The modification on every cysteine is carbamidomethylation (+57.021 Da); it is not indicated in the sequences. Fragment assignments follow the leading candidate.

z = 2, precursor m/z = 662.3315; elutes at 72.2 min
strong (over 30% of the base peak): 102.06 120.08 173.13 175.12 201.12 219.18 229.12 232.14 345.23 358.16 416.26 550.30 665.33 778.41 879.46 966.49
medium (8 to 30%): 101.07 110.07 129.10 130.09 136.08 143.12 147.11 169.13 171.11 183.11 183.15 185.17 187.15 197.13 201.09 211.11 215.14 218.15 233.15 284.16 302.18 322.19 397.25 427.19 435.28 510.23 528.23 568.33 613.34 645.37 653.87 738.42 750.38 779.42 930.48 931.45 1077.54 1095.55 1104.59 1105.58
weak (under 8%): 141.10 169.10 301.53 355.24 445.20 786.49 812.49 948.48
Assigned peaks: 175.12 y1 +R, 322.19 y2 +F, 550.30 y4 +DL, 665.33 y5 +D, 778.41 y6 +L, 879.46 y7 +T, 966.49 y8 +S, 1095.55 y9 +E, 229.12 b2 +[Formyl]-SI, 358.16 b3 +E, 445.20 b4 +S, 948.48 y8-H2O, 1077.54 y9-H2O, 211.11 b2-H2O, 528.23 b5-H2O, 201.12 a2, 187.15 int TL-CO, 197.13 int TL-H2O, 215.14 int TL, 102.06 immonium E, 120.08 immonium F
Putative peptide: [Formyl]-SIESTLDDLFR (fairly high, 85%)
Matched intensity: 48%
Backbone bonds with an ion: 8 of 10
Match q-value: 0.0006
Source protein: Agrin (AGRN, O00468)
Residues: 1168-1178

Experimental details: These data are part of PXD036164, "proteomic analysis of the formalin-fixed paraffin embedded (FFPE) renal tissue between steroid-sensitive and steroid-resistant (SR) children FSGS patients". The biological material was derived from Homo sapiens. Sample details: material: kidney biopsy, formalin-fixed paraffin-embedded; clinical group: focal segmental glomerulosclerosis (children). The proteins had been digested by trypsin. Instrument = Q Exactive HF; fragmentation = HCD.